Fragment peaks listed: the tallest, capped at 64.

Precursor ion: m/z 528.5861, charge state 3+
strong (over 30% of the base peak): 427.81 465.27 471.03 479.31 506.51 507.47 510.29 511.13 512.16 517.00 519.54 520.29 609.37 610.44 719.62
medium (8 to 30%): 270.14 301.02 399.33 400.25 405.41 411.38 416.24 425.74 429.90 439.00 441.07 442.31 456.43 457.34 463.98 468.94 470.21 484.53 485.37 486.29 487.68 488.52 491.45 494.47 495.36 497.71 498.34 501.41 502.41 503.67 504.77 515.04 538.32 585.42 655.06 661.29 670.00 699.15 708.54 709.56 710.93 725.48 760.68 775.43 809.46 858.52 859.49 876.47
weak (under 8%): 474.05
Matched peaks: 538.32 (y4), 609.37 (y5), 708.54 (y6), 809.46 (y7), 405.41 (y7^2), 775.43 (b7), 876.47 (b8), 439.00 (b8^2), 488.52 (b9^2), 670.00 (b12^2), 719.62 (b13^2), 610.44 (y5 13C), 709.56 (y6 13C)
Plausible peptides:
* KAEDDSETVAEYVK [99%]
Molecular formula: C67H106N16O28; Calculated mass: 1582.7362 Da; Error: +0.1 ppm; Matched intensity: 21%; Bonds covered: 6 of 13; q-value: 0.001; Order taken from the database: K1-E7, E11-Y12

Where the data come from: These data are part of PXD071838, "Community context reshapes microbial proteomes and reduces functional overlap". Cleaved with trypsin. Dissociation method: CID. Low-resolution MS/MS; allow 0.5 m/z on fragment masses.